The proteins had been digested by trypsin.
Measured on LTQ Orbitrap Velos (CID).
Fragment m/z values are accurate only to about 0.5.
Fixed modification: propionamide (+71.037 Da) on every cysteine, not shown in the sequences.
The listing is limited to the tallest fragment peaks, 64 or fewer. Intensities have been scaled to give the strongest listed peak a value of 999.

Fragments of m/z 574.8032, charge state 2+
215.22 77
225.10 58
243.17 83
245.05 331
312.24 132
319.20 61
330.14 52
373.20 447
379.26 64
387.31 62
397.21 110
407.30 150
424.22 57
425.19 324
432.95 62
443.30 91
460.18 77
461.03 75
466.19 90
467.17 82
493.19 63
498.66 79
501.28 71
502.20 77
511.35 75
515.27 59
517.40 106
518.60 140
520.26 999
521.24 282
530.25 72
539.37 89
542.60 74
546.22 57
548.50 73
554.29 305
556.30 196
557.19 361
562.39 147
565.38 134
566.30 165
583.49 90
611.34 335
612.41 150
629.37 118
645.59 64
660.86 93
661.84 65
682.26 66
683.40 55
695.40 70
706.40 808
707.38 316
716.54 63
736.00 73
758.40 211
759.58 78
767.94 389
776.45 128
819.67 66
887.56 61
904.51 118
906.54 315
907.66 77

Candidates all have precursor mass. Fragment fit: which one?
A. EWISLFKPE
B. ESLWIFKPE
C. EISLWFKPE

Answer: C
The b and y ions that match come to 7 for A, 10 for B and 13 for C.

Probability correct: 0.99
Peaks accounted for: 245.05: y2, 373.20: y3, 520.26: y4, 706.40: y5, 906.54: y7, 243.17: b2, 330.14: b3, 443.30: b4, 629.37: b5, 776.45: b6, 904.51: b7, 502.20: y4-H2O, 225.10: b2-H2O, 312.24: b3-H2O, 425.19: b4-H2O, 611.34: b5-H2O, 758.40: b6-H2O, 887.56: b7-NH3, 215.22: a2, 521.24: y4 13C, 612.41: b5-H2O 13C, 707.38: y5 13C, 759.58: b6-H2O 13C, 907.66: y7 13C